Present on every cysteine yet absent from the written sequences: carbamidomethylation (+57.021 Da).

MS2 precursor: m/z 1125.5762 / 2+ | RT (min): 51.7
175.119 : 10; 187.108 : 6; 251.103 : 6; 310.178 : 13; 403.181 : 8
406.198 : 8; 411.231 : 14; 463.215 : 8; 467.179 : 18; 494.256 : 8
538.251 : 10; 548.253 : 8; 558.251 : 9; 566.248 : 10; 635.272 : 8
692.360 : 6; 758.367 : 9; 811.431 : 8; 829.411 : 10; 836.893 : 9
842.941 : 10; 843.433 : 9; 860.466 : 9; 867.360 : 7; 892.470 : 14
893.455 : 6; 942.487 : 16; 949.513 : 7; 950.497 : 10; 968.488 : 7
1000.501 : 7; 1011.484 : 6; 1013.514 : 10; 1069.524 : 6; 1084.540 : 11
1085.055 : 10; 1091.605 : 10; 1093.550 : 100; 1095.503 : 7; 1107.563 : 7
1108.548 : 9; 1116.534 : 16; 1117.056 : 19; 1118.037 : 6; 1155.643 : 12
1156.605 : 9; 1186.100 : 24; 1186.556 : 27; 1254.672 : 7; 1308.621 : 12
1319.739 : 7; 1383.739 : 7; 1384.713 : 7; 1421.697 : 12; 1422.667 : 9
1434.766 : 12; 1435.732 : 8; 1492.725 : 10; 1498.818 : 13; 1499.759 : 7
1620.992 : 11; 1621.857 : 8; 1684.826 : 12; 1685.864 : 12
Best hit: YSTDVSVDEVK(+14.02)ALASLM(+15.99)TYK
How sure: strong
Modifications: methylation on K11 and oxidation on M17
Elemental formula: C99H160N22O35S
Error: +10.7 ppm
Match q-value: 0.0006
Precursor neutral mass: 2249.138 Da
Residues the ladder does not order: Y1-S2, T3-D4, S6-D8, E9-V10, S15-L16, Y19-K20
Annotation:
b2	251.103
y2	310.178
int STDV	403.181
y3	411.231
b4	467.179
y4-CH4SO	494.256
y4	558.251
b5	566.248
b6-H2O	635.272
y6	758.367
y7	829.411
y15++	842.941
b8	867.360
y16++	892.470
y8	942.487
y18++	1000.501
y9	1013.514
precursor-CH4SO++	1093.550
b10	1095.503
precursor-H2O++	1116.534
precursor-NH3++	1117.056
y10	1155.643
b12	1308.621
y12-CH4SO	1319.739
y12	1383.739
b13	1421.697
y13-CH4SO	1434.766
b14	1492.725

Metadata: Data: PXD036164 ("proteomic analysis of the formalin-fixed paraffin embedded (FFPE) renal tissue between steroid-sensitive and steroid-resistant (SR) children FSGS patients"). This one is from Homo sapiens. The sample: material: kidney biopsy, formalin-fixed paraffin-embedded; clinical group: focal segmental glomerulosclerosis (children). Protein digestion was performed with trypsin. Fragmentation: HCD; instrument: Q Exactive HF.